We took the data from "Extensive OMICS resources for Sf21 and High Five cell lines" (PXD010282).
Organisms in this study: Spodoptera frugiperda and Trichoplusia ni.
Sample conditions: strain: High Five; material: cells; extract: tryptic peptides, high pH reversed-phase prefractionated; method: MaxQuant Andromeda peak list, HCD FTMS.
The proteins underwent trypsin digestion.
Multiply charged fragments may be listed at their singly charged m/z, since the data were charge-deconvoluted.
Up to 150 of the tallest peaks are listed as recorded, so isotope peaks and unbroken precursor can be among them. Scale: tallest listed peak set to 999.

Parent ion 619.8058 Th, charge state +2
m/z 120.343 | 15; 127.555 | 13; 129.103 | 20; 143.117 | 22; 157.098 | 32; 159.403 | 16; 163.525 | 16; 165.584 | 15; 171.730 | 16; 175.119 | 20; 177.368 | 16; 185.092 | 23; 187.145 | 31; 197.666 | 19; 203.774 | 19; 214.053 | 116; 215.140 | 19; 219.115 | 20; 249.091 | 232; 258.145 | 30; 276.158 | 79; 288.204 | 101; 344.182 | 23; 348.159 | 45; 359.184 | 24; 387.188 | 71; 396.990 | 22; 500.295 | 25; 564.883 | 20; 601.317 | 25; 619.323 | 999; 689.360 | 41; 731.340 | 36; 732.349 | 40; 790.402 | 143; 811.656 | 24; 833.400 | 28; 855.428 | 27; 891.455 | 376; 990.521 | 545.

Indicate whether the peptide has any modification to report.
Yes (oxidation on M2).

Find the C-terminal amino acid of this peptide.
Arginine (R)

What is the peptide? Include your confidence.
TM(ox)VTTGDQLTR [confident]

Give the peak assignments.
175.119 y1 | 185.092 b2-CH4SO | 187.145 internal LT-CO | 215.140 internal LT | 249.091 b2 | 348.159 b3 | 689.360 y6 | 790.402 y7 | 891.455 y8 | 990.521 y9

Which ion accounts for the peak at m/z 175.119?
m/z 175.119 corresponds to y1, i.e. the last residue (R), charge 1+.

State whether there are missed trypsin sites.
There are none.